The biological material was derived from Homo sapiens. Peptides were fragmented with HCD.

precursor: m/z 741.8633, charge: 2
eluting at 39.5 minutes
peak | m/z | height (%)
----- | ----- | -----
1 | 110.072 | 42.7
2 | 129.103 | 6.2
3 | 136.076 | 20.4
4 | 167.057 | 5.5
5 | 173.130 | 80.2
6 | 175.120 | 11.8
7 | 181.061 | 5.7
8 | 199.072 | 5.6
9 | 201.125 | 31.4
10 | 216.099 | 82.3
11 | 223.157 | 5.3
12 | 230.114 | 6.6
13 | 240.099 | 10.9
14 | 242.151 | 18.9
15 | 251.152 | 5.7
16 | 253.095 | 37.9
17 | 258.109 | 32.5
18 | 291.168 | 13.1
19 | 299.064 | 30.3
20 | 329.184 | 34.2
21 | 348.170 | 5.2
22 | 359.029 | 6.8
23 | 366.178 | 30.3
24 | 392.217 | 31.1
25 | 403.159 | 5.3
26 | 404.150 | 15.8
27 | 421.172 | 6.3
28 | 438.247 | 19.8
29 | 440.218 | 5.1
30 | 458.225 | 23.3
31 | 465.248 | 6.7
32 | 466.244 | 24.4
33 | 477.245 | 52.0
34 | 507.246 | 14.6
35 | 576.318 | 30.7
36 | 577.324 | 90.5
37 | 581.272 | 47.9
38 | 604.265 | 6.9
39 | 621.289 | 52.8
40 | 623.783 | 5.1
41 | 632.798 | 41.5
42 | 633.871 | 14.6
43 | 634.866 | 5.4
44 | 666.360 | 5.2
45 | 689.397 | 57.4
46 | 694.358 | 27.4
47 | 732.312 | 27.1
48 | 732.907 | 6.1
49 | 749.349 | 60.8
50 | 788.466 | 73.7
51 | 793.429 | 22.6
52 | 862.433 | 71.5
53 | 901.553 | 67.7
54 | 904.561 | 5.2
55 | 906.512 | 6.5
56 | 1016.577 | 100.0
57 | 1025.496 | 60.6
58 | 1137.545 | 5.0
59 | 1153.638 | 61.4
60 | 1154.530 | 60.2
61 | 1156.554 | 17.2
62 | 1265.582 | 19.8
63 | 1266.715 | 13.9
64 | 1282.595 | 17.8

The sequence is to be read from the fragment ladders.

The precursor ion (m/z 741.8633, charge 2+) has a neutral mass of 1481.712 Da.

In the y series, reading runs from the C-terminus and begins at water plus a proton (19.018):
y(n) 291.168: +272.150 = a stretch that the mass alone does not identify
y(n) 392.217: +101.049 = T
y(n) 507.246: +115.029 = D
y(n) 749.349: +242.103 = a gap consistent with N + Q
y(n) 1025.496: +276.147 = a gap consistent with L/I + Y
y(n) 1154.530: +129.034 = E
y(n) 1282.595: +128.065 = Q
How far from the last y ion to MH+? 200.12 = a gap consistent with L/I + S, or T + V

The b-ion series, read from the N-terminus, with a start of 1.007 (one proton):
b2 201.125: +200.118 = a gap consistent with L/I + S, or T + V
b3 329.184: +128.059 = Q
b4 458.225: +129.041 = E
b5 621.289: +163.064 = Y
b7 862.433: +241.144 = a gap consistent with L/I + Q

Across the two ladders, b 621.289 to the complement of y 749.349: 113.09 = L/I
Across the two ladders, b 862.433 to the complement of y 749.349: 128.06 = Q
Across the two ladders, b 862.433 to the complement of y 507.246: 114.05 = N

Partial sequence: [200.118]QEYLQNDT[272.150]. L stands for leucine or isoleucine, which have the same mass.

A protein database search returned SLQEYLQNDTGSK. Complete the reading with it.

The gap of 200.118 is SL, calculated 200.116.
The gap of 272.150 is GSK, calculated 272.148.
Whole peptide: calculated 1481.700 Da, measured 1481.712.

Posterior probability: 99%
Peak assignments:
173.130  a2
862.433  b7
749.349  y7
1025.496  y9
1154.530  y10
621.289  b5
632.798  y11-H2O++
329.184  b3
201.125  b2
392.217  y4
732.312  y7-NH3
458.225  b4
136.076  Y immonium
1265.582  y11-NH3
1282.595  y11
507.246  y5
291.168  y3
604.265  b5-NH3
421.172  int QEY
129.103  y1-H2O
440.218  b4-H2O